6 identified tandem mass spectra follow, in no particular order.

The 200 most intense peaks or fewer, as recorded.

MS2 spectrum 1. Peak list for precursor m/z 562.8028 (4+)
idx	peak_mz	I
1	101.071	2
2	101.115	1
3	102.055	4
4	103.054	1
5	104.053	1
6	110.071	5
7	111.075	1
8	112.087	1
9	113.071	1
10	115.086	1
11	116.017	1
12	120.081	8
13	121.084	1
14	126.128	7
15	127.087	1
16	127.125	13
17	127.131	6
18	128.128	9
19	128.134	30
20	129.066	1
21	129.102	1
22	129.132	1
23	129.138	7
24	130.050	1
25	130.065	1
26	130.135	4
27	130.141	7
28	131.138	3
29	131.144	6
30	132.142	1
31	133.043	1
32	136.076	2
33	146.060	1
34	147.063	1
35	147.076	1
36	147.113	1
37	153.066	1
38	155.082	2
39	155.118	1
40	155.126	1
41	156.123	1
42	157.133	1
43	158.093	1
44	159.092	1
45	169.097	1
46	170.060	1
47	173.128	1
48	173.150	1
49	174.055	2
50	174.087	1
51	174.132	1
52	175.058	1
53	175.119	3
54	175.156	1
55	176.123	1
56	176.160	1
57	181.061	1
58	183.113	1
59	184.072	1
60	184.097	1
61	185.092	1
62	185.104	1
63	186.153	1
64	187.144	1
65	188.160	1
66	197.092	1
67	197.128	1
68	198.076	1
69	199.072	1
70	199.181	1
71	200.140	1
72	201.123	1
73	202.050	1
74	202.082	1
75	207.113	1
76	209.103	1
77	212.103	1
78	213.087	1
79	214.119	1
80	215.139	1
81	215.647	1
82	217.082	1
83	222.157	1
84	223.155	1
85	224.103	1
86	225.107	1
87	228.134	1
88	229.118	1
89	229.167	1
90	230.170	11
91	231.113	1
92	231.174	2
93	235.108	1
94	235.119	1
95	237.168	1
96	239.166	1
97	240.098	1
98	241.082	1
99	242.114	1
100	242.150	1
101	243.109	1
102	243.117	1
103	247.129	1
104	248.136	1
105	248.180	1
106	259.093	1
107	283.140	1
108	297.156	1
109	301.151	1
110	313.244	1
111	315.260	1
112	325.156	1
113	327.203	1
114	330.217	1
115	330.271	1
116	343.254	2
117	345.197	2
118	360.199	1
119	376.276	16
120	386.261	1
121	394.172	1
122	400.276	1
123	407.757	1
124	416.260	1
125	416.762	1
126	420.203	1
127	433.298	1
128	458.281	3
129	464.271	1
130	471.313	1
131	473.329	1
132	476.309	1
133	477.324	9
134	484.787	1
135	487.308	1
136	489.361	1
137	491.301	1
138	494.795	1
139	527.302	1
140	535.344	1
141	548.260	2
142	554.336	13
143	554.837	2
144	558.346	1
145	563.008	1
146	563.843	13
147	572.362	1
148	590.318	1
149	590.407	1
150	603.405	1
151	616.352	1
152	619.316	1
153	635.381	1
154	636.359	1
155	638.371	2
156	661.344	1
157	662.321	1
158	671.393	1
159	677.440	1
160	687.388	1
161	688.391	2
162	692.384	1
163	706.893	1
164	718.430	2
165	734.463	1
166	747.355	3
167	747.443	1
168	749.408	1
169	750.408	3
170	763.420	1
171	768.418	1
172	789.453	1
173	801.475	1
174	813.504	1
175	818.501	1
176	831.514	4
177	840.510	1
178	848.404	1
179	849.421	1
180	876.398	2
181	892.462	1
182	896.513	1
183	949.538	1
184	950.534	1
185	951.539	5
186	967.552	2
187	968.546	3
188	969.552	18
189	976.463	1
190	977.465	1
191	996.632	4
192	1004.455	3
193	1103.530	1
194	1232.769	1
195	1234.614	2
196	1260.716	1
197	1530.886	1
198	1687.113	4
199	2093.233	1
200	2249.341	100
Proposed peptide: [+229.1629]-DIC[+57.0215]EEQVNSLPGSITK[+229.1629] - 99%
Modified residues: a TMT 6/10/11-plex tag on the N-terminus, carbamidomethylation on C3 and a TMT 6/10/11-plex tag on K16; Formula: C90[13C]8H164N22[15N]2O33S; Theoretical neutral mass: 2247.1822 Da; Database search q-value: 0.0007; Taxon: Homo sapiens
Peaks accounted for: imm Q = 101.071 | imm E = 102.055 | reporter ion = 126.128 | reporter ion = 127.125 | reporter ion = 127.131 | reporter ion = 128.128 | reporter ion = 128.134 | reporter ion = 129.132 | reporter ion = 129.138 | reporter ion = 130.135 | reporter ion = 130.141 | reporter ion = 131.138 | reporter ion = 131.144 | reporter ion M+1 = 132.142 | imm C(cam) = 133.043 | cleaved tag = 230.170 | cleaved tag M+1 = 231.174 | y2++ = 239.166 | y4-H2O++ = 330.217 | b1+ = 345.197 | y1+ = 376.276 | y6++ = 416.260 | b2+ = 458.281 | y2+ = 477.324 | a3+ = 590.318 | y3+ = 590.407 | y4+ = 677.440 | y5+ = 734.463 | b4+ = 747.355 | y6-H2O+ = 813.504 | y6+ = 831.514 | a5+ = 848.404 | b5+ = 876.398 | a6+ = 976.463 | b6+ = 1004.455 | b7+ = 1103.530

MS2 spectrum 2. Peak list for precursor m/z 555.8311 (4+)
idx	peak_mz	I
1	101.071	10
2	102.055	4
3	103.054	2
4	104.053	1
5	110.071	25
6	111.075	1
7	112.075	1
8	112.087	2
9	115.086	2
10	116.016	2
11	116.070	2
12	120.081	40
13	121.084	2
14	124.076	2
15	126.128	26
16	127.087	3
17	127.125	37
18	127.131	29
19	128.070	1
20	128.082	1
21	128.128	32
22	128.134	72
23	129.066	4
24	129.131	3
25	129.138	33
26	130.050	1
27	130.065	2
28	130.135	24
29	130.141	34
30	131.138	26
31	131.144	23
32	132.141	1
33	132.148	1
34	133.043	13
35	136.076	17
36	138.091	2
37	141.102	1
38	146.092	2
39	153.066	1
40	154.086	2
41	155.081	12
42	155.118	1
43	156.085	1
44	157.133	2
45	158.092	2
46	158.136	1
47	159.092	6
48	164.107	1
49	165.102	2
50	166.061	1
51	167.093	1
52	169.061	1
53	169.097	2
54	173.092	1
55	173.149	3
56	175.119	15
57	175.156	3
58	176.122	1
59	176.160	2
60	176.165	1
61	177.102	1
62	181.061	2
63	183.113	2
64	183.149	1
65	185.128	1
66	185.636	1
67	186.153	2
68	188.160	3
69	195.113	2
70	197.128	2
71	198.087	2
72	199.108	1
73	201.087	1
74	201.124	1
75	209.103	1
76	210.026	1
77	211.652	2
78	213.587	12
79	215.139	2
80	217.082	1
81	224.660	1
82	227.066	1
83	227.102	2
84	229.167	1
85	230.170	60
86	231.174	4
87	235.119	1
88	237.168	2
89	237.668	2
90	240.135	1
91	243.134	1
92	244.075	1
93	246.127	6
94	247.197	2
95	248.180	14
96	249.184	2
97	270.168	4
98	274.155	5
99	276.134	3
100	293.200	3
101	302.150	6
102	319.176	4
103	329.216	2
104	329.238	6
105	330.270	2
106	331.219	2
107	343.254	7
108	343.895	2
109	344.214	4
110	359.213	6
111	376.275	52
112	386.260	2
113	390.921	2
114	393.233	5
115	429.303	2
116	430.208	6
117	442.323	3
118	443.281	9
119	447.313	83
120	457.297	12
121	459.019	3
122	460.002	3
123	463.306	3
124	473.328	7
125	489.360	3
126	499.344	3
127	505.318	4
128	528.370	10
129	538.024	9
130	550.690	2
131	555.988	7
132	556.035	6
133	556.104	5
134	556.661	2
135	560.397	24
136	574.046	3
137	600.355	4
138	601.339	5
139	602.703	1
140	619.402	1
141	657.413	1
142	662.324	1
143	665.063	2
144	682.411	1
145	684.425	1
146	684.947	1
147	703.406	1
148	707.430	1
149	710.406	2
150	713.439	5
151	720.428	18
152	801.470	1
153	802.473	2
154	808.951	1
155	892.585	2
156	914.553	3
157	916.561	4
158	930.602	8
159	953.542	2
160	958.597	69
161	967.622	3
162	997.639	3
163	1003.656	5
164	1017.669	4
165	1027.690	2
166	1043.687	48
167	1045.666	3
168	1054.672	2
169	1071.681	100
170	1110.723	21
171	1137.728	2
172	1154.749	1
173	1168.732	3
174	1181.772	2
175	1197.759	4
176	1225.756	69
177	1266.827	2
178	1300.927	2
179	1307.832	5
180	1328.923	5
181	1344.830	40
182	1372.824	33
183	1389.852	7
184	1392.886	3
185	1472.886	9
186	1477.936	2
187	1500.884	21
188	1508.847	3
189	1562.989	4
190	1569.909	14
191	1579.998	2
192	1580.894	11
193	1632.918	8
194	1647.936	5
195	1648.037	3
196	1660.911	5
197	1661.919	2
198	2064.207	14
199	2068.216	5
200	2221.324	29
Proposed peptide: [+229.1629]-ELEK[+229.1629]IPGFQC[+57.0215]LAK[+229.1629] - 99%
Modified residues: a TMT 6/10/11-plex tag on the N-terminus, a TMT 6/10/11-plex tag on K4, carbamidomethylation on C10 and a TMT 6/10/11-plex tag on K13; Formula: C93[13C]12H173N20[15N]3O26S; Theoretical neutral mass: 2219.2956 Da; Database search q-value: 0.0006; Taxon: Homo sapiens
Peaks accounted for: imm Q = 101.071 | imm E = 102.055 | imm F = 120.081 | imm F M+1 = 121.084 | reporter ion = 126.128 | internal-PG-CO = 127.087 | reporter ion = 127.125 | reporter ion = 127.131 | reporter ion = 128.128 | reporter ion = 128.134 | reporter ion = 129.131 | reporter ion = 129.138 | reporter ion = 130.135 | reporter ion = 130.141 | reporter ion = 131.138 | reporter ion = 131.144 | reporter ion M+1 = 132.141 | reporter ion M+1 = 132.148 | imm C(cam) = 133.043 | internal-PG = 155.081 | internal-PG M+1 = 156.085 | internal-LA-CO = 157.133 | internal-LA = 185.128 | internal-LE-CO = 215.139 | cleaved tag = 230.170 | cleaved tag M+1 = 231.174 | internal-LE = 243.134 | internal-FQ = 276.134 | internal-PGF = 302.150 | a1+ = 331.219 | b1+ = 359.213 | y1+ = 376.275 | y2-H2O+ = 429.303 | internal-PGFQ = 430.208 | y2+ = 447.313 | y3+ = 560.397 | b3+ = 601.339 | y4-NH3+ = 703.406 | y4+ = 720.428 | a4+ = 930.602 | b4+ = 958.597 | a5+ = 1043.687 | b5+ = 1071.681 | b6+ = 1168.732 | a7+ = 1197.759 | b7+ = 1225.756 | a8+ = 1344.830 | b8+ = 1372.824 | a9+ = 1472.886 | b9+ = 1500.884 | a10+ = 1632.918 | b10+ = 1660.911 | b10+ M+1 = 1661.919

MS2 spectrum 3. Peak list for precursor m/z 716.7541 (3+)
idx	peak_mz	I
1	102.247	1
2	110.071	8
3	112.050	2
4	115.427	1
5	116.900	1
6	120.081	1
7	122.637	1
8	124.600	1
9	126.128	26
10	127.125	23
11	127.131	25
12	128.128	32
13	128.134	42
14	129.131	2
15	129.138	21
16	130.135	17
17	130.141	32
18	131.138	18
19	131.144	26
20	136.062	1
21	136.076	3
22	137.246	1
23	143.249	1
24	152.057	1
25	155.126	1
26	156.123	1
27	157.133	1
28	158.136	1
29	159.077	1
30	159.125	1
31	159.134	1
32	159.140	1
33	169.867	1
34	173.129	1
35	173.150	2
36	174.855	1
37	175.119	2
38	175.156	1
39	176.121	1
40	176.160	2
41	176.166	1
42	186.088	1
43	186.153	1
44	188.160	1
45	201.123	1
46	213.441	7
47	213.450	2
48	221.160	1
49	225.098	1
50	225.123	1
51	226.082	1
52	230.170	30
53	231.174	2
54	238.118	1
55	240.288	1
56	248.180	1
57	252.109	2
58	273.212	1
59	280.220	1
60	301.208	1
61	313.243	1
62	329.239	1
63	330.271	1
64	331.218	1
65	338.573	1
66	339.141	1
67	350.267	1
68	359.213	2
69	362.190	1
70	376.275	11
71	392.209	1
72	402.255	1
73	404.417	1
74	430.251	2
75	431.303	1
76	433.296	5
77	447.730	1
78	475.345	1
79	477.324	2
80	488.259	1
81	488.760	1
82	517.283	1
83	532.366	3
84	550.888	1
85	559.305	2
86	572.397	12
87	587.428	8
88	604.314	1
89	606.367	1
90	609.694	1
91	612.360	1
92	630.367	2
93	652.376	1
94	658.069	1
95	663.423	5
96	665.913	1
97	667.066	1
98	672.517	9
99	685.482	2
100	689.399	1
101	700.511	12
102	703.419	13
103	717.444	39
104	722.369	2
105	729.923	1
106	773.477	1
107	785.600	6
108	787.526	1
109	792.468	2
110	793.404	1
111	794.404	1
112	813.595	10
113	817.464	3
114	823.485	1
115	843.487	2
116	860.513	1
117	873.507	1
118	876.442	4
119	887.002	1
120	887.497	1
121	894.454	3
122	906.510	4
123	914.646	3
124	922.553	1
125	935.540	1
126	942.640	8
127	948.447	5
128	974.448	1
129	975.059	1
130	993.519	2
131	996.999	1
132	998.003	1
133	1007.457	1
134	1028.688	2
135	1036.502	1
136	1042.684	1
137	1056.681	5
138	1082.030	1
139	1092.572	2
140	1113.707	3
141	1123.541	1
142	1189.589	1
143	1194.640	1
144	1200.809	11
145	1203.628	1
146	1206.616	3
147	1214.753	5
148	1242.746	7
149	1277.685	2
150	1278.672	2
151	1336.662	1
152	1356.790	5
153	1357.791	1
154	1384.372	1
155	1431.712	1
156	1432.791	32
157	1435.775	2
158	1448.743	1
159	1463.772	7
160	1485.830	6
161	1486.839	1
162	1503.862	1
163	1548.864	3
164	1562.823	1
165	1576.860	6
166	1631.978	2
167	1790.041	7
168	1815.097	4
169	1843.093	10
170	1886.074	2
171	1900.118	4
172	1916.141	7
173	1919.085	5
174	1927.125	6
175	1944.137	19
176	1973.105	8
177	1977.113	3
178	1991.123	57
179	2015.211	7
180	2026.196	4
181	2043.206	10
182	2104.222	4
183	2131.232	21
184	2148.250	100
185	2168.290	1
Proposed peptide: [+229.1629]-K[+229.1629]IIENGENEK[+229.1629]TVS - 99%
Modified residues: a TMT 6/10/11-plex tag on the N-terminus, a TMT 6/10/11-plex tag on K1 and a TMT 6/10/11-plex tag on K10; Formula: C85[13C]12H165N20[15N]3O30; Theoretical neutral mass: 2147.2406 Da; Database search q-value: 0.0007; Taxon: Homo sapiens
Peaks accounted for: reporter ion = 126.128 | reporter ion = 127.125 | reporter ion = 127.131 | reporter ion = 128.128 | reporter ion = 128.134 | reporter ion = 129.131 | reporter ion = 129.138 | reporter ion = 130.135 | reporter ion = 130.141 | reporter ion = 131.138 | reporter ion = 131.144 | cleaved tag = 230.170 | cleaved tag M+1 = 231.174 | b1+ = 587.428 | y4+ = 663.423 | a2+ = 672.517 | b2+ = 700.511 | a3+ = 785.600 | y5+ = 792.468 | b3+ = 813.595 | y6+ = 906.510 | a4+ = 914.646 | b4+ = 942.640 | a5+ = 1028.688 | b5+ = 1056.681 | y8+ = 1092.572 | b6+ = 1113.707 | y9-NH3+ = 1189.589 | y9+ = 1206.616 | a7+ = 1214.753 | b7+ = 1242.746 | b8+ = 1356.790 | b8+ M+1 = 1357.791 | y11-NH3+ = 1431.712 | y11+ = 1448.743 | b9+ = 1485.830 | b9+ M+1 = 1486.839 | a10+ = 1815.097 | b10+ = 1843.093 | a11+ = 1916.141 | b11-NH3+ = 1927.125 | b11+ = 1944.137 | a12+ = 2015.211 | b12-NH3+ = 2026.196 | b12+ = 2043.206 | p+ = 2148.250

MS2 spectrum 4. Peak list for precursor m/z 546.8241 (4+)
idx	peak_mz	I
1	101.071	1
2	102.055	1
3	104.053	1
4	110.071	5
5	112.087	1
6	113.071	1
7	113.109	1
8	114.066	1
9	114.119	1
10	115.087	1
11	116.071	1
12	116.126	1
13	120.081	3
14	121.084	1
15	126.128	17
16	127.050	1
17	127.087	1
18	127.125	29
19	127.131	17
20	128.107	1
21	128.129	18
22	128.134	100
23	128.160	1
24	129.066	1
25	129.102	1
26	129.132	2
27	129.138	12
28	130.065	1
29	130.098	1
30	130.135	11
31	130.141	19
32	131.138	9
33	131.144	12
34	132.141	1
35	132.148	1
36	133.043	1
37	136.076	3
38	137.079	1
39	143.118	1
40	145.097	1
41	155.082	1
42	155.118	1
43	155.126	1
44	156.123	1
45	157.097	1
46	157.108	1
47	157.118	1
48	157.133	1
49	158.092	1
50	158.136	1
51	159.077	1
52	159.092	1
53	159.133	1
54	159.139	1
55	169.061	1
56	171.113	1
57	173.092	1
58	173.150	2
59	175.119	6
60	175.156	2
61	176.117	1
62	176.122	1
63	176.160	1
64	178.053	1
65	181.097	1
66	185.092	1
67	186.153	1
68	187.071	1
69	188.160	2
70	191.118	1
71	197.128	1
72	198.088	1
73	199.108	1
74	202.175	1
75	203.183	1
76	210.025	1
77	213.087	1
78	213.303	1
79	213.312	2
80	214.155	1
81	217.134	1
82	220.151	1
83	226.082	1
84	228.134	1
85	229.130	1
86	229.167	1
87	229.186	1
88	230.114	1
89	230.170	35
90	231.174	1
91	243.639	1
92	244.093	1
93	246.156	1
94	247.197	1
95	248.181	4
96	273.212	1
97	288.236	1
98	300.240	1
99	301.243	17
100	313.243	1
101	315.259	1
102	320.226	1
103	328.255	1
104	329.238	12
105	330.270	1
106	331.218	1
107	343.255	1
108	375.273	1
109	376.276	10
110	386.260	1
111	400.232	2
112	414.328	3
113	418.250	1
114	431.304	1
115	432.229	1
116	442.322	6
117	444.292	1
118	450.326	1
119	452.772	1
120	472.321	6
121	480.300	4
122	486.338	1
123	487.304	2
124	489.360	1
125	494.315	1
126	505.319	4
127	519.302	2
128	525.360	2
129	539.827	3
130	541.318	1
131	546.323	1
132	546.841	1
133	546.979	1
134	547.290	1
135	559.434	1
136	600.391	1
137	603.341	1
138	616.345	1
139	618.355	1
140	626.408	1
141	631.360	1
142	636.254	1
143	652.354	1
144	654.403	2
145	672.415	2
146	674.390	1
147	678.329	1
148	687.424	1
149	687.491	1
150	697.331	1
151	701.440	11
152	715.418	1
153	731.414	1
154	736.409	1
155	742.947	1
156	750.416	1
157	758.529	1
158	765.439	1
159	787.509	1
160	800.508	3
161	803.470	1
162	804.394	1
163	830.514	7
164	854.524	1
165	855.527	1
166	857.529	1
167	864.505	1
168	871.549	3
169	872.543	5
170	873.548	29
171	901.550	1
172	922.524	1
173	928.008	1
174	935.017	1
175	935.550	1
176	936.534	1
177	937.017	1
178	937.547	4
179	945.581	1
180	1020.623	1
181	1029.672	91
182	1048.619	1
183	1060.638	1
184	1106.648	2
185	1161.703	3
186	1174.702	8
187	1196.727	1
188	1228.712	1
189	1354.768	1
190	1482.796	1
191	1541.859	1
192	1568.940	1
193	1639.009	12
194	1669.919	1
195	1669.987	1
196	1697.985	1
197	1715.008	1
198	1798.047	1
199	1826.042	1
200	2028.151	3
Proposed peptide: [+229.1629]-K[+229.1629]QDAFYK[+229.1629]EQLAR - 90%
Modified residues: a TMT 6/10/11-plex tag on the N-terminus, a TMT 6/10/11-plex tag on K1 and a TMT 6/10/11-plex tag on K7; Formula: C91[13C]12H165N22[15N]3O26; Theoretical neutral mass: 2183.2671 Da; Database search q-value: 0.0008; Taxon: Homo sapiens
Peaks accounted for: imm Q = 101.071 | imm E = 102.055 | imm R-NH3 = 112.087 | imm F = 120.081 | imm F M+1 = 121.084 | reporter ion = 126.128 | reporter ion = 127.125 | reporter ion = 127.131 | reporter ion = 128.129 | reporter ion = 128.134 | reporter ion = 129.132 | reporter ion = 129.138 | reporter ion = 130.135 | reporter ion = 130.141 | reporter ion = 131.138 | reporter ion = 131.144 | reporter ion M+1 = 132.141 | reporter ion M+1 = 132.148 | imm Y = 136.076 | imm Y M+1 = 137.079 | y1-H2O+ = 157.108 | y1-NH3+ = 158.092 | y1+ = 175.119 | y1+ M+1 = 176.122 | y2-NH3+ = 229.130 | cleaved tag = 230.170 | cleaved tag M+1 = 231.174 | y2+ = 246.156 | y4+ = 487.304 | a1+ = 559.434 | y5+ = 616.345 | a2+ = 687.491 | b3+ = 830.514 | b4+ = 901.550 | a5+ = 1020.623 | b5+ = 1048.619 | y9+ = 1354.768 | b7+ = 1568.940 | a8+ = 1669.987 | b8+ = 1697.985 | a9+ = 1798.047 | b9+ = 1826.042

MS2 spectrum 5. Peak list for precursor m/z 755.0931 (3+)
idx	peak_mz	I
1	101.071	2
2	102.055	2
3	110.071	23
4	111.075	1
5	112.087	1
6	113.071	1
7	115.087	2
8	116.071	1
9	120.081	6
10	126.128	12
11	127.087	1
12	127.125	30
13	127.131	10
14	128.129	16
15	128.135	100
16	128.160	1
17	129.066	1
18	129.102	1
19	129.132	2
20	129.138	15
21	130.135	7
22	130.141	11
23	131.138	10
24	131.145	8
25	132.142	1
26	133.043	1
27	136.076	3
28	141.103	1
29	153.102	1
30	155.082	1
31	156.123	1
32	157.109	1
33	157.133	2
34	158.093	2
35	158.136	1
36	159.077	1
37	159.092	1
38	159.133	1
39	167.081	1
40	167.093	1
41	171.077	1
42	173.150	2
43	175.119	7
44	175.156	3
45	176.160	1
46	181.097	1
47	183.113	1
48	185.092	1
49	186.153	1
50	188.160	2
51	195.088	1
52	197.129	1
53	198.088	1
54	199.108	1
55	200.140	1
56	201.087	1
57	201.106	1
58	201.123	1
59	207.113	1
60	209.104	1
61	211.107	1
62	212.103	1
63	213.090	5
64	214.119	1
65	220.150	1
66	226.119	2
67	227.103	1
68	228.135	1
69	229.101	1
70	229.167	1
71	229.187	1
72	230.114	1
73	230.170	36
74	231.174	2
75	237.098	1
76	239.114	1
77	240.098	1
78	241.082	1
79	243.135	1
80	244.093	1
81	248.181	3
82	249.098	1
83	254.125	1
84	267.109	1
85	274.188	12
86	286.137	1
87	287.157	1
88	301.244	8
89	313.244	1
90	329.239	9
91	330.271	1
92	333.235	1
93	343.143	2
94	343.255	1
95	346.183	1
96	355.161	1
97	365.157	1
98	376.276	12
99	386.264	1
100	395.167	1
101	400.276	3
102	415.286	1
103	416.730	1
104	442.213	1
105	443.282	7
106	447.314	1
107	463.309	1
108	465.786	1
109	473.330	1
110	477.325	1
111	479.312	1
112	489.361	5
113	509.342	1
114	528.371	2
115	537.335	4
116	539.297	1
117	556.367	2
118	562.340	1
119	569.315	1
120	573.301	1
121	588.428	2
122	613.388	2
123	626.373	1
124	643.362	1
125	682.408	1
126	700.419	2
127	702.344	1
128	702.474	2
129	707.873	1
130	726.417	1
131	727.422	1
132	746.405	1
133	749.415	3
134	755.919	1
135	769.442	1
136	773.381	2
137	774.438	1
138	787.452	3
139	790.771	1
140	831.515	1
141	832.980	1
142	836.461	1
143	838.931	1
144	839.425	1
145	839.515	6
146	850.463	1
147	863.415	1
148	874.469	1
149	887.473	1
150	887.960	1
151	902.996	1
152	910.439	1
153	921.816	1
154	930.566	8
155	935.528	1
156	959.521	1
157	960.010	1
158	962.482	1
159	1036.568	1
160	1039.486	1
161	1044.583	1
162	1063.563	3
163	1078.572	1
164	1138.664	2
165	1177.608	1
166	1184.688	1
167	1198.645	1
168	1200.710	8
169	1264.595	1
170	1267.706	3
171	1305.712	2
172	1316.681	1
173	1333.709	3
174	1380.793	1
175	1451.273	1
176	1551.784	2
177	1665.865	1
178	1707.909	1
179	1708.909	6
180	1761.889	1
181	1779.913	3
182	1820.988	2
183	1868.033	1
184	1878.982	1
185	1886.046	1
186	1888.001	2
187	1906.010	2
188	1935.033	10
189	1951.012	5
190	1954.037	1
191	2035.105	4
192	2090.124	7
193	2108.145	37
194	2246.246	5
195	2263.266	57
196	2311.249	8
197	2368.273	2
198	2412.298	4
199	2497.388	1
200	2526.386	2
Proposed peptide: [+229.1629]-VNIGSSFENRPMNVLK[+229.1629] - 99%
Modified residues: a TMT 6/10/11-plex tag on the N-terminus and a TMT 6/10/11-plex tag on K16; Formula: C94[13C]8H169N25[15N]2O28S; Theoretical neutral mass: 2262.2560 Da; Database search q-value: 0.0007; Taxon: Homo sapiens
Peaks accounted for: imm E = 102.055 | imm R-NH3 = 112.087 | imm F = 120.081 | reporter ion = 126.128 | reporter ion = 127.125 | reporter ion = 127.131 | reporter ion = 128.129 | reporter ion = 128.135 | reporter ion = 129.132 | reporter ion = 129.138 | reporter ion = 130.135 | reporter ion = 130.141 | reporter ion = 131.138 | reporter ion = 131.145 | reporter ion M+1 = 132.142 | cleaved tag = 230.170 | cleaved tag M+1 = 231.174 | a1+ = 301.244 | b1+ = 329.239 | internal-PMN = 343.143 | y1+ = 376.276 | a2+ = 415.286 | internal-PMNV = 442.213 | b2+ = 443.282 | y6++ = 465.786 | y2+ = 489.361 | a3+ = 528.371 | b3+ = 556.367 | y3+ = 588.428 | b4+ = 613.388 | b5-H2O+ = 682.408 | b5+ = 700.419 | y4+ = 702.474 | p-NH3+++ = 749.415 | b6-H2O+ = 769.442 | b6+ = 787.452 | b14++ = 887.960 | y6+ = 930.566 | b8+ = 1063.563 | b9+ = 1177.608 | y8+ = 1200.710 | a10+ = 1305.712 | b10-NH3+ = 1316.681 | b10+ = 1333.709 | y13+ = 1707.909 | y14+ = 1820.988 | b15+ = 1888.001 | y15+ = 1935.033 | p+ = 2263.266

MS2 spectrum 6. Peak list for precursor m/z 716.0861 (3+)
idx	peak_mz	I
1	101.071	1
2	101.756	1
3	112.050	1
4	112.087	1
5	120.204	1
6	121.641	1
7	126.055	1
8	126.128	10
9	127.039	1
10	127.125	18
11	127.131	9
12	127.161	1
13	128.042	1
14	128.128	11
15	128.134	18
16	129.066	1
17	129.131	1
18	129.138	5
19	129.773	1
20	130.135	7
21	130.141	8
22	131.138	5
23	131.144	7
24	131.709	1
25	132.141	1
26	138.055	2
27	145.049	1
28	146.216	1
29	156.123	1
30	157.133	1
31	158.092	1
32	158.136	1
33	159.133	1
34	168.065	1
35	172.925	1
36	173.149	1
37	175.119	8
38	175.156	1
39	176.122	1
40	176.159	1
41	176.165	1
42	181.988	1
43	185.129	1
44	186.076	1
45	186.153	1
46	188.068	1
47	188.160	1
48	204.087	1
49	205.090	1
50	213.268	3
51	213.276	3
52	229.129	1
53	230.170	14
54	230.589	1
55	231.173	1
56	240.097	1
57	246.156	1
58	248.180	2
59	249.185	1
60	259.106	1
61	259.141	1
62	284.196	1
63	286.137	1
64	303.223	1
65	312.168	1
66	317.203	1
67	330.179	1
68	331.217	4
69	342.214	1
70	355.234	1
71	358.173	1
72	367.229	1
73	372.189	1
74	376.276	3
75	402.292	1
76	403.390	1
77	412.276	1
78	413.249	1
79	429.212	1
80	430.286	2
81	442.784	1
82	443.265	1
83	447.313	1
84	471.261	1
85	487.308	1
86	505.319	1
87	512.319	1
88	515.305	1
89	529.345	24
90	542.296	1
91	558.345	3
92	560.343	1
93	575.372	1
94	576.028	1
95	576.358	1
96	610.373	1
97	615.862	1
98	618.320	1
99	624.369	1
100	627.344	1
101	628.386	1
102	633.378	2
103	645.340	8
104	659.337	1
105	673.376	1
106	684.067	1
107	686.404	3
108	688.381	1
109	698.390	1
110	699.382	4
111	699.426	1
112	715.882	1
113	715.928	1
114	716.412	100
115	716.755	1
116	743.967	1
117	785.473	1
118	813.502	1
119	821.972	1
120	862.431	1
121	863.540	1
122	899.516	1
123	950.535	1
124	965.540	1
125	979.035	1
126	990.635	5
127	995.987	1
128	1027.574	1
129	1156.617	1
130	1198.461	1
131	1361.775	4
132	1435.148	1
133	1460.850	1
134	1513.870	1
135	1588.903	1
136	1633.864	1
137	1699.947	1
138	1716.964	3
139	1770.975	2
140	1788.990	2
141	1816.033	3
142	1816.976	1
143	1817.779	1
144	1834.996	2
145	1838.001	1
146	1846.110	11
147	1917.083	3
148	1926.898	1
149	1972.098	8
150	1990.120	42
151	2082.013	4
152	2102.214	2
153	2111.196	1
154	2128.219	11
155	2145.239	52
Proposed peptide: [+229.1629]-TVQQVNQEK[+229.1629]QEK[+229.1629] - 99%
Modified residues: a TMT 6/10/11-plex tag on the N-terminus, a TMT 6/10/11-plex tag on K9 and a TMT 6/10/11-plex tag on K12; Formula: C84[13C]12H163N22[15N]3O29; Theoretical neutral mass: 2145.2362 Da; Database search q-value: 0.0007; Taxon: Homo sapiens
Peaks accounted for: imm Q = 101.071 | reporter ion = 126.128 | reporter ion = 127.125 | reporter ion = 127.131 | reporter ion = 128.128 | reporter ion = 128.134 | reporter ion = 129.131 | reporter ion = 129.138 | reporter ion = 130.135 | reporter ion = 130.141 | reporter ion = 131.138 | reporter ion = 131.144 | reporter ion M+1 = 132.141 | cleaved tag = 230.170 | cleaved tag M+1 = 231.173 | a1+ = 303.223 | b1+ = 331.217 | y1+ = 376.276 | a2+ = 402.292 | b2-H2O+ = 412.276 | b2+ = 430.286 | y2-H2O+ = 487.308 | y2+ = 505.319 | b3+ = 558.345 | y5++ = 560.343 | y6-NH3++ = 615.862 | y6++ = 624.369 | y3+ = 633.378 | b4+ = 686.404 | b5+ = 785.473 | b6+ = 899.516 | y4+ = 990.635 | b7+ = 1027.574 | b8+ = 1156.617 | y7+ = 1361.775 | y8+ = 1460.850 | b9+ = 1513.870 | y9+ = 1588.903 | y10-NH3+ = 1699.947 | y10+ = 1716.964 | b11+ = 1770.975 | y11+ = 1816.033

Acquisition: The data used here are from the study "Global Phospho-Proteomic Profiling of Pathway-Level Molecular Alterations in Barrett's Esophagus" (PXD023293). The sample originates from Homo sapiens. The peptides come from proteins digested with trypsin. Acquisition instrument: Q Exactive HF-X. Where isotope peaks gave a fragment's charge, it was converted to its singly charged m/z.